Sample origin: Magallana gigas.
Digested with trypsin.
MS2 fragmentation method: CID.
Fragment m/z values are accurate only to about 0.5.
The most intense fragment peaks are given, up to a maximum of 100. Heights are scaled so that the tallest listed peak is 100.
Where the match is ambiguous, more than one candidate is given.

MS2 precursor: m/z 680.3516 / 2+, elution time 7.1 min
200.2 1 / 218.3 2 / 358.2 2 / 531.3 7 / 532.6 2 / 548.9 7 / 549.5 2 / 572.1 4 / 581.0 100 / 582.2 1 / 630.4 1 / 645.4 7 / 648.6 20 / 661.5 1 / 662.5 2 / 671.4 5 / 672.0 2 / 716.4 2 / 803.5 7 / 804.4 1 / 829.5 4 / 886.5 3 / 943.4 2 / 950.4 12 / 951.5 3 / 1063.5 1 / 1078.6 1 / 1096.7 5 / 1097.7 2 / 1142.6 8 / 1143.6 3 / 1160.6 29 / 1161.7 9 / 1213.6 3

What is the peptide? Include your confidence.
AKPIM[Oxidation]SANPSEAK, probability 99%

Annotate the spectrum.
581.0: y11++; 1160.6: y11; 950.4: y9; 1161.7: y11 iso1; 1142.6: b11; 803.5: y8; 645.4: y6; 531.3: y5; 671.4: precursor-H2O++; 829.5: b8; 951.5: y9 iso1; 1213.6: b12; 716.4: y7; 218.3: y2; 804.4: y8 iso1

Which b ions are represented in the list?
b8, b11 and b12.

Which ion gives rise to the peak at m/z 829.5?
The peak at m/z 829.5 is b8: the first 8 residues (AKPIMSAN), charge 1+.

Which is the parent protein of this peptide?
NADH dehydrogenase [ubiquinone] 1 alpha subcomplex subunit 6 (A0A8W8IPF4), residues 14 to 26 (not unique: other genes encoding it, 1).

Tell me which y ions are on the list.
y2, y5, y6, y7, y8, y9 and y11.